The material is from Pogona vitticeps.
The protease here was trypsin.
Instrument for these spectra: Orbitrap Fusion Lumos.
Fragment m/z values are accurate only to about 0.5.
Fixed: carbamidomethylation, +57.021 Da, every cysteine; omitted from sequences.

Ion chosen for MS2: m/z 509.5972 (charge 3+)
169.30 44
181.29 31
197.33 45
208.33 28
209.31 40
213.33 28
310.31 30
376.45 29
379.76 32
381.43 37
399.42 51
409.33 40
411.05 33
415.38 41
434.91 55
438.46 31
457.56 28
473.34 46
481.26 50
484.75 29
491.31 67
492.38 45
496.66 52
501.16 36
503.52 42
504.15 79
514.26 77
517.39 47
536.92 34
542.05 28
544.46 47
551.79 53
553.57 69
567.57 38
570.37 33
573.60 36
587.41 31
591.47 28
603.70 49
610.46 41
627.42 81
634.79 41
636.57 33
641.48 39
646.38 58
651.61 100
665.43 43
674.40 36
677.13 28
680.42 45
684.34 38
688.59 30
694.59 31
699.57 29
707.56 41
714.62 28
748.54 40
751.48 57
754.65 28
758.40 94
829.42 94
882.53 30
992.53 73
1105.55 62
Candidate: QPPVLYAMLDHSR (confidence 99%)
PTMs: none | Elemental formula: C68H107N19O19S | Explained intensity: 31% | Bonds covered: 8 of 12 | Protein match: Myelin protein P0 (MPZ, A0A6J0U461)
Fragment ions: 514.26 y4, 627.42 y5, 758.40 y6, 379.76 y6^2, 829.42 y7, 415.38 y7^2, 992.53 y8, 496.66 y8^2, 1105.55 y9, 553.57 y9^2, 651.61 y11^2, 434.91 y11^3, 677.13 b12^2, 376.45 b7-18^2